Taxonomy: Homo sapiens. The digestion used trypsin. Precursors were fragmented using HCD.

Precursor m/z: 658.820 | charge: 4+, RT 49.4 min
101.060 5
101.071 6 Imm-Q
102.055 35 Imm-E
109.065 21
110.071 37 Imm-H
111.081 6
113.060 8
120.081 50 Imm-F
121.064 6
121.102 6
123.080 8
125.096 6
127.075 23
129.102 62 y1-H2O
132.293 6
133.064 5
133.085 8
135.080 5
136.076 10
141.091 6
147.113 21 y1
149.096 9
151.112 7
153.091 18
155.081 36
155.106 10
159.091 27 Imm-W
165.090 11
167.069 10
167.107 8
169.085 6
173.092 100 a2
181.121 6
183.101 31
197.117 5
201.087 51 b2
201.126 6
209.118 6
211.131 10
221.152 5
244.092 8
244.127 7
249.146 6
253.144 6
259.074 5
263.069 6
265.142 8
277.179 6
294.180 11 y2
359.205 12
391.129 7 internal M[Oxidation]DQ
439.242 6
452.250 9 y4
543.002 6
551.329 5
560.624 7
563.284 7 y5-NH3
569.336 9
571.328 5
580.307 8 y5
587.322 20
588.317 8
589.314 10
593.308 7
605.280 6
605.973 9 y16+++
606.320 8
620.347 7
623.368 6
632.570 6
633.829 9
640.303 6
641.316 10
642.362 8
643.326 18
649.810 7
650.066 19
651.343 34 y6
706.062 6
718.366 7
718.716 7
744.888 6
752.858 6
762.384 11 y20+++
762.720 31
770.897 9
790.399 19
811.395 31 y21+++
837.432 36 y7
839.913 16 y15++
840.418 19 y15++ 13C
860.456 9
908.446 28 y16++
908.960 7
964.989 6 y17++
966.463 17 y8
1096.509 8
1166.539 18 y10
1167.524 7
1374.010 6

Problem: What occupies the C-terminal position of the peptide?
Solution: Lysine, symbol K.

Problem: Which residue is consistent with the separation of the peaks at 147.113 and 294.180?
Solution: That is a gap of 147.067, so it matches phenylalanine (F) (residue mass 147.068).

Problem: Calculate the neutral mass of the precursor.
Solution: 2631.251 Da. Working: subtract the proton mass 1.00728 from the m/z, then multiply by 4.

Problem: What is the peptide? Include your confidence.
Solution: AEM[Oxidation]DQILHGLDKVAEEWAQGTFK [99%]

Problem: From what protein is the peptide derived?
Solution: Argininosuccinate lyase (ASL, P04424), residues 58 to 80.

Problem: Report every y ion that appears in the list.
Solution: y1, y2, y4, y5, y6, y7, y8, y10, y15, y16, y17, y20 and y21.